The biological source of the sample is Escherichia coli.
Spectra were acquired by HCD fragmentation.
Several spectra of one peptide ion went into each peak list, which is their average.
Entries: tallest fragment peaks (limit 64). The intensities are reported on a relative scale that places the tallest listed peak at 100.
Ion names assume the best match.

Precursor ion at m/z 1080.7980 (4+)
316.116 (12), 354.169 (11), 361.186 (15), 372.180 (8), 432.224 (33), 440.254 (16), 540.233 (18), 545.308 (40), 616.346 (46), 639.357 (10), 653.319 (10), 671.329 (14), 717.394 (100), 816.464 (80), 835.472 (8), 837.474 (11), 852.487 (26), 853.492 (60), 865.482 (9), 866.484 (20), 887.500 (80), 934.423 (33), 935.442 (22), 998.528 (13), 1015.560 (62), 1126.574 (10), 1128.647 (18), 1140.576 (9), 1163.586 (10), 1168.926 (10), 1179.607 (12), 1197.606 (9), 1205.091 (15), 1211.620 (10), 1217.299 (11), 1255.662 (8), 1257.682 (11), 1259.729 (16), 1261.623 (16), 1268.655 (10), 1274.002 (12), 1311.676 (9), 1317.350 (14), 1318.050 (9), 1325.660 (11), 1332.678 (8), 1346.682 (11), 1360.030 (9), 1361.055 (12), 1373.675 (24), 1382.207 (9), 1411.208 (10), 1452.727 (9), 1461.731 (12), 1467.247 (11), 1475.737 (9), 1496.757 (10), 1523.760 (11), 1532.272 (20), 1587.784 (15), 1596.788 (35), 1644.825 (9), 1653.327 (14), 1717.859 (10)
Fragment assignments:
| m/z | ion |
|---|---|
| 361.19 | y3+ +EGR |
| 432.22 | y4+ +A |
| 545.31 | y5+ +I |
| 616.35 | y6+ +A |
| 717.39 | y7+ +T |
| 816.46 | y8+ +V |
| 887.50 | y9+ +A |
| 1015.56 | y10+ +Q |
| 1128.65 | y11+ +L |
| 1257.68 | y12+ +E |
| 1179.61 | y31+++ |
| 1217.30 | y32+++ +I |
| 1274.00 | y34+++ +GL |
| 1360.03 | y36+++ +EE |
| 372.18 | b3+ +EIE |
| 671.33 | b6+ +EGL |
| 1332.68 | b22++ |
| 1496.76 | b25++ +QEA |
| 1532.27 | b26++ +A |
| 1596.79 | b27++ +E |
| 1653.33 | b28++ +L |
| 1168.93 | b30+++ +QA |
| 998.53 | y10-NH3+ |
| 354.17 | b3-H2O+ |
| 540.23 | b5-H2O+ |
| 653.32 | b6-H2O+ |
| 1452.73 | b24-NH3++ |
| 1523.76 | b26-NH3++ |
| 1587.78 | b27-H2O++ |
| 1644.83 | b28-NH3++ |
| 316.12 | internal-EEG |
Top hit: EIEEGLINNQILDVRERQEQQEQEAAELQAVTAIAEGR
Posterior probability: 90%
Theoretical neutral mass: 4319.1629 Da | Explained intensity: 61% | Backbone bonds with an ion: 17 of 37 | Protein: DNA-directed RNA polymerase subunit omega (rpoZ, P0A800) | Protein positions: 53-90 | Species: Escherichia coli